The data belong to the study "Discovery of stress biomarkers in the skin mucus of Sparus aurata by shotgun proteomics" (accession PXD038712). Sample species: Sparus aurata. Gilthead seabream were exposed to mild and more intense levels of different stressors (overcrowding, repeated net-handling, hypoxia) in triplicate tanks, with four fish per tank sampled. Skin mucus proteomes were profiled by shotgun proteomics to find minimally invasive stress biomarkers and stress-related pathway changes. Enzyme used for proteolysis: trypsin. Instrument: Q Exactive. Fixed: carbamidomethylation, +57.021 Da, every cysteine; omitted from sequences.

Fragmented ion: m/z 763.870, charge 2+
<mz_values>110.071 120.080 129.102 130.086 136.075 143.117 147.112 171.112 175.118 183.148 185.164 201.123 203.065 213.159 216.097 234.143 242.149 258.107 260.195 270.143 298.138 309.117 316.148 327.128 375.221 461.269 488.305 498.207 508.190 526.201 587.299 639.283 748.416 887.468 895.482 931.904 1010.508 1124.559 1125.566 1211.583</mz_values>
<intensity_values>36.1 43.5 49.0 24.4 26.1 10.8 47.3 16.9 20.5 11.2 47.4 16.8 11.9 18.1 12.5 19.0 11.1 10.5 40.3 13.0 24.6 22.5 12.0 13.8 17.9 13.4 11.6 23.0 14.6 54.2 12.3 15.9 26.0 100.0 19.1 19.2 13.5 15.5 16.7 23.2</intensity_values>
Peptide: DSLSNDFSSLNLSK
Estimated probability: 99%
Modified residues: none
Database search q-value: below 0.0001
Protein match: Regulator of nonsense transcripts 2 (UPF2, A0A671Y960)
Protein's organism: Sparus aurata
Identified fragments: imm(F) = 120.08, y1-H2O = 129.10, y1-NH3 = 130.09, y1 = 147.11, b2 = 203.07, y2 = 234.14, b3-H2O = 298.14, b3 = 316.15, y4 = 461.27, y7 = 748.42, y8 = 895.48, y9 = 1010.51, y10 = 1124.56, y10 M+1 = 1125.57, y11 = 1211.58